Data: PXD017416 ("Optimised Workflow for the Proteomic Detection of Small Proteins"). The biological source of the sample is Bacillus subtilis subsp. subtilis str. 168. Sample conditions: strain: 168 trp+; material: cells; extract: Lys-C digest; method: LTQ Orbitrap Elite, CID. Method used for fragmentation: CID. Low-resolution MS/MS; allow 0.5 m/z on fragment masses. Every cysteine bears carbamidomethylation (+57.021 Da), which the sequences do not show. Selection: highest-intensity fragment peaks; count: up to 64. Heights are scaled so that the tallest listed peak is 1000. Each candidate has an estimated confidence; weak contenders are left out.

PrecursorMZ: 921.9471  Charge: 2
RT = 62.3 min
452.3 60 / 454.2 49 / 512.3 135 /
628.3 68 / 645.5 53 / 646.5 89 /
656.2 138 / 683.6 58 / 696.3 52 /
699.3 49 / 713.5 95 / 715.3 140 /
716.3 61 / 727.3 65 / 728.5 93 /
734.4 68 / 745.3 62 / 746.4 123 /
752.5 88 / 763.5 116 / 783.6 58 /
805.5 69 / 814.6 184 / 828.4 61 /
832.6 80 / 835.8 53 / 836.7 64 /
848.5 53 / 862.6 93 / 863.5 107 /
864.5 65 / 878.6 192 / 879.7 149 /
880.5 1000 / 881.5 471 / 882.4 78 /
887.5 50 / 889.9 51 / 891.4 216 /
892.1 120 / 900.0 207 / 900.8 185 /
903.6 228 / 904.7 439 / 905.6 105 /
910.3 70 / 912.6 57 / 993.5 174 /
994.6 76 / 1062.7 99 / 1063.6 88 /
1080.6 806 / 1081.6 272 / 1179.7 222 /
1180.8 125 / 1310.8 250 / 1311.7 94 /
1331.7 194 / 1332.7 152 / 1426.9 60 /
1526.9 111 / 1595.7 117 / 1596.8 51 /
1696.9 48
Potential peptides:
  TNTTDMVSIPRDTYTK - 0.99
PTMs: none
Monoisotopic mass: 1841.8829 Da
Matched intensity: 59%
Cleavages seen: 12 of 15
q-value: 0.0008
Precursor neutral mass: 1841.880 Da
Explained peaks: 512.3 [y_4+] | 783.6 [y_6+] | 880.5 [y_7+] | 993.5 [y_8+] | 1080.6 [y_9+] | 1179.7 [y_10+] | 1310.8 [y_11+] | 656.2 [y_11++] | 713.5 [y_12++] | 1526.9 [y_13+] | 814.6 [y_14++] | 763.5 [b_7+] | 1331.7 [b_12+] | 1595.7 [b_14+] | 1696.9 [b_15+] | 863.5 [y_7-NH3+] | 805.5 [y_14-H2O++] | 745.3 [b_7-H2O+] | 746.4 [b_7-NH3+] | 862.6 [y_7-H2O+ or y_15-H2O++] | 864.5 [y_7-NH3+ isotope] | 881.5 [y_7+ isotope] | 994.6 [y_8+ isotope] | 1081.6 [y_9+ isotope] | 1180.8 [y_10+ isotope] | 1311.7 [y_11+ isotope] | 1332.7 [b_12+ isotope] | 1596.8 [b_14+ isotope]